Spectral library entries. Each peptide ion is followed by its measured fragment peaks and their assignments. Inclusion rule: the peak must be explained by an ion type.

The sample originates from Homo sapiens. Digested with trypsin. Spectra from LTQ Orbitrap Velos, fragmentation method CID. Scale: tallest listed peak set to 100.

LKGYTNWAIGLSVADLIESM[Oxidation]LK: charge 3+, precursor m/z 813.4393
494.263	48	y4
605.298	15	y5-H2O
623.306	75	y5
693.389	23	b13-H2O++
729.397	19	b14-NH3++
736.390	100	y6
737.907	22	b14++
795.424	26	b15++
843.445	19	b16-NH3++
849.475	26	y7
851.957	34	b16++
908.504	26	b17++
934.481	18	b8
964.500	93	y8
973.031	57	b18++
1016.547	29	b19++
1035.539	98	y9
1047.557	30	b9
1090.063	18	b20++
1134.613	24	y10
1138.090	15	b21-NH3++
1146.599	28	b21++
1147.101	48	b21++ M+1
1221.635	18	y11
Confidence: 99%

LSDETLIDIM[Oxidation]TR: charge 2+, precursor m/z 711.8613
276.168	2	y2
359.203	3	y3-CH4SO
423.202	14	y3
445.193	4	b4
472.290	3	y4-CH4SO
528.230	12	b5-H2O
536.286	22	y4
546.240	9	b5
587.316	7	y5-CH4SO
602.798	3	y10-H2O++
631.331	5	a6
633.301	3	y5-H2O
641.314	24	b6-H2O
646.315	4	y11-H2O++
651.313	100	y5
659.325	25	b6
700.401	7	y6-CH4SO
744.414	3	a7
746.391	3	y6-H2O
754.398	15	b7-H2O
764.397	91	y6
772.409	17	b7
869.429	4	b8-H2O
877.481	33	y7
887.436	9	b8
978.529	20	y8
982.511	3	b9-H2O
1000.518	6	b9
1107.570	3	y9
1222.600	5	y10
Confidence: 99%

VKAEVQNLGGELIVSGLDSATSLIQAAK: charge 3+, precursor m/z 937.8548
417.253	29	y4
530.333	28	y5
643.419	26	y6
730.442	71	y7
797.951	33	b16++
831.495	100	y8
845.471	26	b17-H2O++
854.493	24	b17++
902.533	62	y9
911.998	39	b18++
989.554	41	y10
1041.551	29	b21++
1104.584	99	y11
1132.594	26	b23-H2O++
1141.609	44	b23++
1198.164	95	b24++
1217.682	24	y12
1238.660	27	b12
1253.675	25	b25-NH3++
1262.187	40	b25++
1274.698	40	y13
1297.698	18	b26++
1324.704	15	b27-NH3++
1333.233	57	b27++
1351.753	31	b13
1361.726	45	y14
Confidence: 99%

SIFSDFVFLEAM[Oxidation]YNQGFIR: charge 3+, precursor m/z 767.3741
435.275	8	y3
492.296	12	y4
532.249	5	b5-H2O
558.268	15	y9++
622.789	5	y10++
679.325	17	y11++
717.366	4	y6-NH3
734.390	14	y6
752.867	38	y12++
778.374	9	b7-H2O
796.387	12	b7
802.401	9	y13++
875.927	6	y14++
897.458	21	y7
925.438	7	b8-H2O
976.949	12	y16++
1041.487	8	y17-H2O++
1041.992	19	y17-NH3++
1044.495	10	y8
1050.496	100	y17++
1115.515	9	y9
Confidence: 99%